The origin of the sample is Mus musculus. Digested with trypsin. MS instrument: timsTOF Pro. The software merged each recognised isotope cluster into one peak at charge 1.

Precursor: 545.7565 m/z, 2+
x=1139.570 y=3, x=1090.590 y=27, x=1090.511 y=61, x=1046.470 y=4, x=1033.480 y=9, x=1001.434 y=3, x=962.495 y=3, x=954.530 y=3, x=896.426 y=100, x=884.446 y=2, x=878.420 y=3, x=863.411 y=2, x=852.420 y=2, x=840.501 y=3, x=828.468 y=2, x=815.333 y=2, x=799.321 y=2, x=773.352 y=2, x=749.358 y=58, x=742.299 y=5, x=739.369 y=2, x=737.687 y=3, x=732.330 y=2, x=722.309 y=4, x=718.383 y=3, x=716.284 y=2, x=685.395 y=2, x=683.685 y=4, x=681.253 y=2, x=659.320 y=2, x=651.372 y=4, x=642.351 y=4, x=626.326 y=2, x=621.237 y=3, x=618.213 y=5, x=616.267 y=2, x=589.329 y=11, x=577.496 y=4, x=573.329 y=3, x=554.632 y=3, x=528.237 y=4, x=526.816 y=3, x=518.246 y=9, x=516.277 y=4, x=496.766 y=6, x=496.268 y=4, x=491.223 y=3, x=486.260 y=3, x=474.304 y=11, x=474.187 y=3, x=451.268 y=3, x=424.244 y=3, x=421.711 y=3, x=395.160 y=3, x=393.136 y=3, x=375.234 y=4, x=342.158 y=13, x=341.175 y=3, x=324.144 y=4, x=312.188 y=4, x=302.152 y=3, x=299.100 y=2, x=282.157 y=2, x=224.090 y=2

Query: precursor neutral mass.
The value is 1089.498 Da, the product of (m/z − 1.00728) and 2.

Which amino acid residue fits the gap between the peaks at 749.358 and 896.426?
Observed 147.068, residue mass 147.068, matched to phenylalanine (F).

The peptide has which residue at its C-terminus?
It is arginine (R).

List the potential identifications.
- GHFC(cam)DVTVR [almost certain, 99%]

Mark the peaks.
y3+ 375.23 | y4+ 474.30 | y5+ 589.33 | y6+ 749.36 | y7+ 896.43 | y8+ 1033.48 | b3+ 342.16 | b6+ 716.28 | y6-NH3+ 732.33 | y7-H2O+ 878.42 | b3-H2O+ 324.14 | b7-H2O+ 799.32 | prec+ 1090.51

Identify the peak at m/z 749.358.
The identity of the m/z 749.358 peak is y6+: the last 6 residues (CDVTVR), charge 1+.

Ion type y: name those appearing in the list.
y3, y4, y5, y6, y7 and y8.

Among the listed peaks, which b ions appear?
b3 and b6.